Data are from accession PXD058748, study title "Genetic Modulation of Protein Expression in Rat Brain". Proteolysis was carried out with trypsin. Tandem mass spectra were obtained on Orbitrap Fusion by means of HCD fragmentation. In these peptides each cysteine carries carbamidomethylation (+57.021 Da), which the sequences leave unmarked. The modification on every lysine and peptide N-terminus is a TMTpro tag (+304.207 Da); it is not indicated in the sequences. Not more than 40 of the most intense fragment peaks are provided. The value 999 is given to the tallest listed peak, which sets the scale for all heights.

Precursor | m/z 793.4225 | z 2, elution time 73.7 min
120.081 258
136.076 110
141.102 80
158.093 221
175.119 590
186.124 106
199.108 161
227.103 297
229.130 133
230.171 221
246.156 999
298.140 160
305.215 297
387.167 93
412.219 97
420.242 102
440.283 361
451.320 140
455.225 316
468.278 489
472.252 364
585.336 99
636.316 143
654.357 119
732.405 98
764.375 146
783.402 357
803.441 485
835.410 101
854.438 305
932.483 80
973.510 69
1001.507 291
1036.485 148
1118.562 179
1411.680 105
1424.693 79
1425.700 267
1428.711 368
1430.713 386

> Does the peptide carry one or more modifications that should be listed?
None.

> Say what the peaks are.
[(175.119, "y_1"), (246.156, "y_2"), (472.252, "y_4"), (585.336, "y_5"), (732.405, "y_6"), (803.441, "y_7"), (932.483, "y_8"), (1118.562, "y_9"), (468.278, "b_1"), (654.357, "b_2"), (783.402, "b_3"), (854.438, "b_4"), (1001.507, "b_5"), (158.093, "y_1-NH3"), (229.130, "y_2-NH3"), (455.225, "y_4-NH3"), (440.283, "a_1"), (973.510, "a_5"), (199.108, "internal-PE-CO"), (227.103, "internal-PE"), (298.140, "internal-PEA"), (387.167, "internal-WEA"), (120.081, "F immonium"), (136.076, "Y immonium"), (305.215, "cleaved tag")]

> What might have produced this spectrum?
YWEAFLPEAR [99%]